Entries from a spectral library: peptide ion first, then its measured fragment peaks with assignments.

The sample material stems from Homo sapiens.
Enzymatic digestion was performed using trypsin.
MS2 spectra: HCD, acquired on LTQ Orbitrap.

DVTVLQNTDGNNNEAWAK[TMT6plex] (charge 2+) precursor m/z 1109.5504
x=1562.74 | rel_int=5 | assignment=y12
x=1546.69 | rel_int=3
x=1448.69 | rel_int=10 | assignment=y11
x=1433.10 | rel_int=3
x=1347.65 | rel_int=18 | assignment=y10
x=1330.62 | rel_int=4 | assignment=y10-NH3
x=1245.52 | rel_int=25
x=1232.62 | rel_int=33 | assignment=y9
x=1175.60 | rel_int=10 | assignment=y8
x=1072.57 | rel_int=4
x=1061.56 | rel_int=14 | assignment=y7
x=1060.57 | rel_int=8
x=991.56 | rel_int=3
x=947.51 | rel_int=14 | assignment=y6
x=919.24 | rel_int=3
x=890.01 | rel_int=5
x=833.47 | rel_int=17 | assignment=y5
x=815.46 | rel_int=4 | assignment=y5-H2O
x=708.40 | rel_int=3
x=704.43 | rel_int=45 | assignment=y4
x=684.32 | rel_int=4
x=673.38 | rel_int=5
x=672.88 | rel_int=4
x=633.39 | rel_int=64 | assignment=y3
x=615.38 | rel_int=4 | assignment=y3-H2O
x=528.30 | rel_int=3 | assignment=b5
x=510.29 | rel_int=4 | assignment=b5-H2O
x=477.32 | rel_int=3
x=447.31 | rel_int=90 | assignment=y2
x=446.31 | rel_int=3
x=429.23 | rel_int=3
x=428.14 | rel_int=4
x=415.22 | rel_int=23 | assignment=b4
x=412.22 | rel_int=18
x=397.21 | rel_int=71 | assignment=b4-H2O
x=376.28 | rel_int=74 | assignment=y1
x=369.21 | rel_int=4
x=366.14 | rel_int=13
x=341.18 | rel_int=11
x=316.15 | rel_int=51 | assignment=b3
x=314.21 | rel_int=5 | assignment=int TVL
x=298.14 | rel_int=100 | assignment=b3-H2O
x=282.18 | rel_int=4
x=274.09 | rel_int=20
x=272.12 | rel_int=3
x=250.12 | rel_int=3
x=242.15 | rel_int=10 | assignment=int LQ
x=242.11 | rel_int=9
x=230.17 | rel_int=22 | assignment=cleaved tag
x=216.10 | rel_int=3 | assignment=int NT
x=215.10 | rel_int=23 | assignment=b2
x=204.09 | rel_int=31
x=201.12 | rel_int=12 | assignment=int VT
x=187.11 | rel_int=19 | assignment=a2
x=186.08 | rel_int=14
x=183.11 | rel_int=5 | assignment=int VT-H2O
x=173.51 | rel_int=15
x=173.13 | rel_int=17 | assignment=int VT-CO
x=169.10 | rel_int=5
x=168.07 | rel_int=20
x=167.03 | rel_int=4
x=155.12 | rel_int=4
x=138.05 | rel_int=50
x=121.03 | rel_int=4
How sure: confident, 99%